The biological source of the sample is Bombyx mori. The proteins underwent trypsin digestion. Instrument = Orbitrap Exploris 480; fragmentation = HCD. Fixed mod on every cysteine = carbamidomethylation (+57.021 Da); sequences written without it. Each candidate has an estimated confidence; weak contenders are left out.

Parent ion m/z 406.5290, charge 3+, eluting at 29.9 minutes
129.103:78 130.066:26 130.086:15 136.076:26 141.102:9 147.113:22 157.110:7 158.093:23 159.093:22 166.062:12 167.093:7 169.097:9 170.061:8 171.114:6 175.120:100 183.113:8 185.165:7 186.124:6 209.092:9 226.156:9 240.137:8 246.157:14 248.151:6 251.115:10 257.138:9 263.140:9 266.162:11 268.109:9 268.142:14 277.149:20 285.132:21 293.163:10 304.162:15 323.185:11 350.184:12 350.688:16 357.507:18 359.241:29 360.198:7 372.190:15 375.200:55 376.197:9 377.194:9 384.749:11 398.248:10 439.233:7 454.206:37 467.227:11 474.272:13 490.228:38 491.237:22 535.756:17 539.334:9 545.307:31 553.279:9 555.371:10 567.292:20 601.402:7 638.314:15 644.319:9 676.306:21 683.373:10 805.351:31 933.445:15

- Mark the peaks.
  175.120 y1, 304.162 y2, 375.200 y3, 490.228 y4, 676.306 y5, 805.351 y6, 933.445 y7, 467.227 y7²⁺, 535.756 y8²⁺, 357.507 y8³⁺, 285.132 b2, 157.110 y1-H2O, 158.093 y1-NH3, 257.138 a2, 159.093 imm W

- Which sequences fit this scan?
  {"FHKEWDAER": "firm"}